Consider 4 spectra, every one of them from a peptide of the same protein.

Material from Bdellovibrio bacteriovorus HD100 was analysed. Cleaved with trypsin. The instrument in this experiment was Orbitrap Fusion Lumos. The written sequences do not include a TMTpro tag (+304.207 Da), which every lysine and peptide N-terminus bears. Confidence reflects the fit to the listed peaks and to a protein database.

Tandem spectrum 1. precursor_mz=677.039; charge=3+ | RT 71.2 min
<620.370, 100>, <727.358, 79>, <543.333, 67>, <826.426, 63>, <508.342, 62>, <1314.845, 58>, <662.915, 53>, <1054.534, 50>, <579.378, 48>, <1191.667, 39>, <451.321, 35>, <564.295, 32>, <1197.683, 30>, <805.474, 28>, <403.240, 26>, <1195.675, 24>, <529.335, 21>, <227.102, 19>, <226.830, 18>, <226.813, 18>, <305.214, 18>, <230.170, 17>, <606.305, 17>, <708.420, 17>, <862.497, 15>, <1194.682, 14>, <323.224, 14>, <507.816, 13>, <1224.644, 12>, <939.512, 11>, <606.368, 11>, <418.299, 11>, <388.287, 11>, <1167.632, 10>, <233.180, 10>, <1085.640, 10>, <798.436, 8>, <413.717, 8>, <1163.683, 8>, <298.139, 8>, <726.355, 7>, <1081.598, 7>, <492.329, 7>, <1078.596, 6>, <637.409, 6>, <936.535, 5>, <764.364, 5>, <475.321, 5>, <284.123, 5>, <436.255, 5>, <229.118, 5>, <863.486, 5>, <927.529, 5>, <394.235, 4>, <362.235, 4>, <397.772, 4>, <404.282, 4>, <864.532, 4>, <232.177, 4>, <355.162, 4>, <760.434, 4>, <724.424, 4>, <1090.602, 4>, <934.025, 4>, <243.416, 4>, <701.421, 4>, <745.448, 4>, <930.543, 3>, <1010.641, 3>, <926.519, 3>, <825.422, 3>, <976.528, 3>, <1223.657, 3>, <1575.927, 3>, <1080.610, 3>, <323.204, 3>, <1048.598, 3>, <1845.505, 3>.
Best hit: GSDYVIDLGPEAGK
Est. probability: 0.99
Ion assignments:
727.358  b_4
826.426  b_5
508.342  y_2
1054.534  b_7
579.378  y_3
451.321  y_1
564.295  b_3
805.474  y_5
403.240  y_5²⁺
305.214  intact tag
708.420  y_4
862.497  y_6
1224.644  b_9
939.512  b_6
1167.632  b_8
798.436  a_5
298.139  internal-PEA
284.123  internal-GPE
394.235  y_5-H2O²⁺
362.235  b_1
355.162  internal-GPEA
1090.602  y_8

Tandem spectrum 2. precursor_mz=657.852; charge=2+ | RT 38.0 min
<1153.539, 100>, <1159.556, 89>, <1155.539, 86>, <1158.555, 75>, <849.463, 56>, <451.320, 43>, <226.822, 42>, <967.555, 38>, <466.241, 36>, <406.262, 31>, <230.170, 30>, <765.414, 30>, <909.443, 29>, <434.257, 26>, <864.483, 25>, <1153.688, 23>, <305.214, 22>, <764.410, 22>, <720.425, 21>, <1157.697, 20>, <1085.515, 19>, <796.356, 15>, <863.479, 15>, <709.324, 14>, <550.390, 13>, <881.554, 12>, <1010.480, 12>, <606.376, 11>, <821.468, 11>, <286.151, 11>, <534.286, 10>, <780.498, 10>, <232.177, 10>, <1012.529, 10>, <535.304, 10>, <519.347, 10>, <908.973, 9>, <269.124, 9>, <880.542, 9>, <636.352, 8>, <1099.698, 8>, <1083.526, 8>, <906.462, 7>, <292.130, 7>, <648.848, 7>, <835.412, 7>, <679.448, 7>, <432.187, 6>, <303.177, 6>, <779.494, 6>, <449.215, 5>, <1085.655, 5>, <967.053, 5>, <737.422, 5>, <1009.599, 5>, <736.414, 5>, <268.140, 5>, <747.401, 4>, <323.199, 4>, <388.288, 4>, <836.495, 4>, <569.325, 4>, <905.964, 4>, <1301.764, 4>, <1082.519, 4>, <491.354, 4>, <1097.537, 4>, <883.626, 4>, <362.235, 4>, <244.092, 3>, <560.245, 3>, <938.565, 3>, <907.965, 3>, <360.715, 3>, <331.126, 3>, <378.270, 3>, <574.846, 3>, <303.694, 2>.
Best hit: TLSGGEYQR
Est. probability: 0.99
Ion assignments:
849.463  b_6
466.241  y_3
406.262  b_1
909.443  y_8
305.214  intact tag
720.425  b_5
796.356  y_7
709.324  y_6
606.376  b_3
821.468  a_6
286.151  y_2-NH3
1012.529  b_7
519.347  b_2
648.848  precursor-H2O²⁺
303.177  y_2
449.215  y_3-NH3
491.354  a_2
244.092  internal-GGE
331.126  internal-SGGE
378.270  a_1

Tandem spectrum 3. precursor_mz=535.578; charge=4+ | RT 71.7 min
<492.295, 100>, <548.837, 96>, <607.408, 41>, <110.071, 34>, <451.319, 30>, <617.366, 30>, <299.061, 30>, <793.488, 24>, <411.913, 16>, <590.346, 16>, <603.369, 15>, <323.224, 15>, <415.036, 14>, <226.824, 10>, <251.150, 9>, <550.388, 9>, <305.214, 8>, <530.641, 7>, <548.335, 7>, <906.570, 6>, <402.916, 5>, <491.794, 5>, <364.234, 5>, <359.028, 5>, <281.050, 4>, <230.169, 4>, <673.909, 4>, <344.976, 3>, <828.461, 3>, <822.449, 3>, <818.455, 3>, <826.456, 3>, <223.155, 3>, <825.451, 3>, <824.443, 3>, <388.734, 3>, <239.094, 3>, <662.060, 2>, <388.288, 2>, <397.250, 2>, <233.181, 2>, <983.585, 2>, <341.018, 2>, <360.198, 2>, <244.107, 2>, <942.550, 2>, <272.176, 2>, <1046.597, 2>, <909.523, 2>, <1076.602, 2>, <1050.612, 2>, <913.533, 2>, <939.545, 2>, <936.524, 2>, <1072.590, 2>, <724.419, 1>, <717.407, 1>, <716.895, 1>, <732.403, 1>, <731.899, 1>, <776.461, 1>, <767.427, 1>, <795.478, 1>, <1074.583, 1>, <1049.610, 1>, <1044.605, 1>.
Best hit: MKDIHLWGVK
Est. probability: 0.99
Ion assignments:
492.295  b_3²⁺
548.837  b_4²⁺
607.408  y_3
110.071  Imm-H
451.319  y_1
617.366  b_5²⁺
793.488  y_4
411.913  b_5³⁺
251.150  internal-IH
550.388  y_2
305.214  intact tag
530.641  b_8³⁺
548.335  internal-KD
906.570  y_5
364.234  internal-IHL
673.909  b_6²⁺
223.155  internal-IH-CO
388.734  y_4-NH3²⁺
397.250  y_4²⁺
983.585  b_3
244.107  internal-WG
776.461  y_4-NH3

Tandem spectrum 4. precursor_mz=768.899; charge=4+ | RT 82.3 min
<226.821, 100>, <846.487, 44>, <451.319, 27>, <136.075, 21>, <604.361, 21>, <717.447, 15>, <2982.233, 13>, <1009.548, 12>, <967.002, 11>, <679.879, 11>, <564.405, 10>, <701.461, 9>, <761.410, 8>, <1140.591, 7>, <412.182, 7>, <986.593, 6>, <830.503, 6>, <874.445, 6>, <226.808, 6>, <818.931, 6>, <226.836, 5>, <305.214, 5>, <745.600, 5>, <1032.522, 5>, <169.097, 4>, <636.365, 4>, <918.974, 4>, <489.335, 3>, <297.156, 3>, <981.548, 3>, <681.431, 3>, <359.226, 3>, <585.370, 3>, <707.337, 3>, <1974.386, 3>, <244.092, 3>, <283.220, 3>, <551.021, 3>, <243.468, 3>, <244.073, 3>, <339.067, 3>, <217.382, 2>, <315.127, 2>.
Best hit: ALDIEYMPAQDYSGLDGVEHIK
Est. probability: 0.99
Ion assignments:
846.487  b_5
451.319  y_1
136.075  Imm-Y
604.361  b_3
717.447  b_4
1009.548  b_6
967.002  y_15²⁺
679.879  y_10²⁺
564.405  y_2
701.461  y_3
761.410  y_11²⁺
1140.591  b_7
412.182  internal-PAQD
986.593  y_6
830.503  y_4
874.445  y_13-NH3²⁺
818.931  y_12²⁺
305.214  intact tag
1032.522  y_16²⁺
169.097  internal-PA
636.365  y_9²⁺
489.335  b_2
297.156  internal-PAQ
244.092  internal-QD
315.127  internal-AQD

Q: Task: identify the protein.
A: UvrABC system protein A (uvrA, Q6MRC9).

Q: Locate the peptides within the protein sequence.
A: MKDIHLWGVK (1-10), TLSGGEYQR (520-528), ALDIEYMPAQDYSGLDGVEHIK (698-719), GSDYVIDLGPEAGK (933-946).

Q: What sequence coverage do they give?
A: 6%, that is 55 of 982 residues.